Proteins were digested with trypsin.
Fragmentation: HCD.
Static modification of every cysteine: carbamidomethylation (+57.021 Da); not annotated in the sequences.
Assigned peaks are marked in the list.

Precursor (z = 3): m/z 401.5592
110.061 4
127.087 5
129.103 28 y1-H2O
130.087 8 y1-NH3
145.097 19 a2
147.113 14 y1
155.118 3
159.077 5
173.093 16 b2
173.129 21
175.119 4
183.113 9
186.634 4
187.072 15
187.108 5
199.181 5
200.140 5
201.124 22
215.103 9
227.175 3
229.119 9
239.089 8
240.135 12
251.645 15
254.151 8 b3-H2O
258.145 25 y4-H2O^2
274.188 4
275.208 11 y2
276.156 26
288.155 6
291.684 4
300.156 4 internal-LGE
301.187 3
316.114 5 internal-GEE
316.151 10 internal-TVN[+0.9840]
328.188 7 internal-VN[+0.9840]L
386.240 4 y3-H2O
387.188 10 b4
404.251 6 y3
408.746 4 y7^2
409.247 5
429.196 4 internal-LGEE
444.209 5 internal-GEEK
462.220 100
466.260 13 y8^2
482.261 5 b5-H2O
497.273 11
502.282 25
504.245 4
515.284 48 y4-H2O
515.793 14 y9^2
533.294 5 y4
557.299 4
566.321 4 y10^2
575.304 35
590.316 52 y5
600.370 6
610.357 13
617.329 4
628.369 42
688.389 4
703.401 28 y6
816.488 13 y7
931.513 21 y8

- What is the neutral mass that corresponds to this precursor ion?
  1201.656 Da = 3 × (m/z − 1.00728).

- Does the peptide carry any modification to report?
  Yes. To report: deamidation on N4.

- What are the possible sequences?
  ATVN[+0.9840]LLGEEKK
Estimated probability: 99%

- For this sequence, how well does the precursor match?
  The m/z should be 401.5591 in theory, so the error is +0.3 ppm.